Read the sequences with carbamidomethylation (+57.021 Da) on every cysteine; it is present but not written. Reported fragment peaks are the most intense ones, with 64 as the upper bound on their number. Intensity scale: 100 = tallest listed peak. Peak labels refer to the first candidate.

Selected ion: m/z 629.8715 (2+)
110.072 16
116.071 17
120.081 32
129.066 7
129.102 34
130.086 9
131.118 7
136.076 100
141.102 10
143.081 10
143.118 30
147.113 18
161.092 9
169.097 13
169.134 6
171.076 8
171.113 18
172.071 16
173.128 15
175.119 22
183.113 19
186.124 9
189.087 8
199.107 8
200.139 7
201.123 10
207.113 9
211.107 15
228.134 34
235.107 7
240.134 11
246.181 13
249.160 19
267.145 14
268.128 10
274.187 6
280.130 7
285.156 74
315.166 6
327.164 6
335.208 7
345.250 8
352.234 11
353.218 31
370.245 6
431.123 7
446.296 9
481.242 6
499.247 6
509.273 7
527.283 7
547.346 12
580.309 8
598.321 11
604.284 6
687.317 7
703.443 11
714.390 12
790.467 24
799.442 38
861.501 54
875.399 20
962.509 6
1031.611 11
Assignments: 129.102 y1-H2O | 130.086 y1-NH3 | 147.113 y1 | 200.139 a2 | 211.107 b2-NH3 | 228.134 b2 | 246.181 y2 | 267.145 b3-H2O | 268.128 b3-NH3 | 285.156 b3 | 315.166 internal ASGV | 345.250 y3 | 446.296 y4 | 547.346 y5 | 703.443 y7 | 790.467 y8 | 861.501 y9 | 1031.611 y11
Rank 1: LNGIASGVTTVVK
Confidence in the match: near certain, 99%
Runners-up: none
Monoisotopic mass: 1257.7293 Da | Bond coverage: 10 of 12 | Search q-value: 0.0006 | Measured neutral mass: 1257.728 Da | Order not shown by the fragments: L1-N2, G7-V8

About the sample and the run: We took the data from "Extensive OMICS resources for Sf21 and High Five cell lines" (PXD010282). Organisms in this study: Spodoptera frugiperda and Trichoplusia ni. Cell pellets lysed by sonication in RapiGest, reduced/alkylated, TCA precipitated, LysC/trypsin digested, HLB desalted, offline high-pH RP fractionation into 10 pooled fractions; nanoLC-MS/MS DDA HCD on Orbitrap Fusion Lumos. Conditions of this sample: strain: Sf21; material: cells; extract: tryptic peptides, high pH reversed-phase prefractionated; method: MaxQuant Andromeda peak list, HCD FTMS. Protease for the digest: trypsin. Peaks come from MaxQuant's processed lists, in which most multiply charged fragments are given as 1+.